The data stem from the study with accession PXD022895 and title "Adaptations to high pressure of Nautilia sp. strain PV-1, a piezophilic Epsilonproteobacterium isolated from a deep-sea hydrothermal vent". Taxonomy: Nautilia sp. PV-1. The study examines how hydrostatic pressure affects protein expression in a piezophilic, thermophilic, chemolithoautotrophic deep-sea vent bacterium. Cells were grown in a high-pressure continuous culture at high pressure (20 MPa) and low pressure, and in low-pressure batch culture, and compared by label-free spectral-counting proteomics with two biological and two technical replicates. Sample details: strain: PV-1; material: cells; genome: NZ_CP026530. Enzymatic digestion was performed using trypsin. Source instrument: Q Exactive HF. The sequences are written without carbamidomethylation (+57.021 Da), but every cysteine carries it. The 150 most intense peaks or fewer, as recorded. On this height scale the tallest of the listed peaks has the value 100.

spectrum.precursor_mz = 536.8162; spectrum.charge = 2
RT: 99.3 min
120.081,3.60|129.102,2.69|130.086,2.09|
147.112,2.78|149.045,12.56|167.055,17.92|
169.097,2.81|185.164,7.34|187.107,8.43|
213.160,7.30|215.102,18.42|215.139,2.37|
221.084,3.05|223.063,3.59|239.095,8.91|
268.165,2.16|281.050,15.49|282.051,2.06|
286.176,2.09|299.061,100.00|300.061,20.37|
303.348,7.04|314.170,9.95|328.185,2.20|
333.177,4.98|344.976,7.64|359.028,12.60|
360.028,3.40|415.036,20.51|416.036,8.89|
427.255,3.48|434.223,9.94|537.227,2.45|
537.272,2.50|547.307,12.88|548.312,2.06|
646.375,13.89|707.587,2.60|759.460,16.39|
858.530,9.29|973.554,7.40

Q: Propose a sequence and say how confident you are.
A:
1) VDVIVITADK, probability 0.99

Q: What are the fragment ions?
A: 129.102: y1-H2O, 130.086: y1-NH3, 147.112: y1, 187.107: a2, 215.102: b2, 286.176: a3, 314.170: b3, 328.185: internal DVI, 333.177: y3, 427.255: b4, 434.223: y4, 547.307: y5, 548.312: y5 M+1, 646.375: y6, 759.460: y7, 858.530: y8, 973.554: y9

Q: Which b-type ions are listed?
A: b2, b3 and b4.